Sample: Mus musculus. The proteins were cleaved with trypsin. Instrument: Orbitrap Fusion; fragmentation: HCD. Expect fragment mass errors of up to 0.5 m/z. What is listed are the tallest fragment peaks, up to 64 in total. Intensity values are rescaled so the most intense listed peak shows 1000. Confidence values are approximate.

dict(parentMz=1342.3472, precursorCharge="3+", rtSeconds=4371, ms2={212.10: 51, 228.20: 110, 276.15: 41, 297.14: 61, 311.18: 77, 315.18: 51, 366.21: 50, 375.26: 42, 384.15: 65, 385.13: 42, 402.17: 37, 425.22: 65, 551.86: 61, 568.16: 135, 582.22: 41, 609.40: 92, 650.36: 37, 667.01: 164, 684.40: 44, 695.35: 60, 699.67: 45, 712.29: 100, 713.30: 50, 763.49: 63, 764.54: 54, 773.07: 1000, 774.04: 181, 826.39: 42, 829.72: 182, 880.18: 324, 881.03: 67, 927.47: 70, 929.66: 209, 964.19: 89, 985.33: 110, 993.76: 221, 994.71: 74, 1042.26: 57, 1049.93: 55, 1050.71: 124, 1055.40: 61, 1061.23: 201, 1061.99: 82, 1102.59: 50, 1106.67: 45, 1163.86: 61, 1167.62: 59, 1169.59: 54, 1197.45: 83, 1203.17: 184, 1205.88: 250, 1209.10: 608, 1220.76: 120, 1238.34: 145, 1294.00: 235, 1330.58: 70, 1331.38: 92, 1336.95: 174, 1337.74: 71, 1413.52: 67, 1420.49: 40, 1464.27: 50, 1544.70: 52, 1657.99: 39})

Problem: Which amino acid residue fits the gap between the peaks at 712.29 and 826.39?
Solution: They sit 114.10 apart, and that matches asparagine (N) (residue mass 114.04).

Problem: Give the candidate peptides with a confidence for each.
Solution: INSSPNVNTTASGVEDLNIIQVTIPDDDNERLSKVEK
Confidence: 0.99

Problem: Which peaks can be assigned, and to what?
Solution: 276.15 -> y2; 375.26 -> y3; 1102.59 -> y9; 551.86 -> y9^2+; 609.40 -> y10^2+; 667.01 -> y11^2+; 1544.70 -> y13; 773.07 -> y13^2+; 829.72 -> y14^2+; 880.18 -> y15^2+; 929.66 -> y16^2+; 993.76 -> y17^2+; 1049.93 -> y18^2+; 1106.67 -> y19^2+; 1163.86 -> y20^2+; 1420.49 -> y25^2+; 1209.10 -> y33^3+; 228.20 -> b2; 315.18 -> b3; 402.17 -> b4; 712.29 -> b7; 826.39 -> b8; 927.47 -> b9; 964.19 -> b19^2+; 1294.00 -> b36^3+; 297.14 -> b3-18; 384.15 -> b4-18; 695.35 -> b7-17; 1169.59 -> b12-17; 684.40 -> a7; 713.30 -> b7 isotope

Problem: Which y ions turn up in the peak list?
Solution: y2, y3, y9, y10, y11, y13, y14, y15, y16, y17, y18, y19, y20, y25 and y33.

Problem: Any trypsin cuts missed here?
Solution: 2, namely after R31 and K34.

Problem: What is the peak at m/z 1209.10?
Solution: mz=1209.10; ion=y33^3+; description=the last 33 residues (PNVNTTASGVEDLNIIQVTIPDDDNERLSKVEK), charge 3+